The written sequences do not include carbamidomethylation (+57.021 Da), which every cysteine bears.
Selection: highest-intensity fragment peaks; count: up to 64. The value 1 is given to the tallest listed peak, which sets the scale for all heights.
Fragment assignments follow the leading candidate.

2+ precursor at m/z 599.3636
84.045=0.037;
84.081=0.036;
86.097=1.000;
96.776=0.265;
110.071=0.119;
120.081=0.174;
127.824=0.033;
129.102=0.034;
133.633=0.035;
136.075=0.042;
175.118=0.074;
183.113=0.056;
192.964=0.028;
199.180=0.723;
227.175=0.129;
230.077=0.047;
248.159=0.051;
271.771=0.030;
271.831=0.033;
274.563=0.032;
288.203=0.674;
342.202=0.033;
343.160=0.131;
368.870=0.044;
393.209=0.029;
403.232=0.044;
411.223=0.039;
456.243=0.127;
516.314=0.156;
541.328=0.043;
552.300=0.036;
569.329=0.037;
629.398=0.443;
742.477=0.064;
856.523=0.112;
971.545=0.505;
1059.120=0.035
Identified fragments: 86.097 [Imm-L/I] | 175.118 [y1] | 199.180 [a2] | 227.175 [b2] | 230.077 [DN internal] | 288.203 [y2] | 342.202 [b3] | 343.160 [IDN internal] | 403.232 [y3] | 456.243 [b4] | 516.314 [y4] | 552.300 [b5-NH3] | 569.329 [b5] | 629.398 [y5] | 742.477 [y6] | 856.523 [y7] | 971.545 [y8]
Rank 1: LIDNIIIDIR, almost certain
Monoisotopic mass: 1196.7129 Da; Bond coverage: 8 of 9; Residues the ladder does not order: none

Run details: Organisms in this study: Escherichia coli and Bacillus subtilis subsp. subtilis 6051-HGW. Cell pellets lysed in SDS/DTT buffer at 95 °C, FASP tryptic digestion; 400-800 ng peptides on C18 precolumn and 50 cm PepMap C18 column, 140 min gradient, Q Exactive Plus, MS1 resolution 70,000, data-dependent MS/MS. Digestion: trypsin. Setup: Q Exactive Plus, HCD.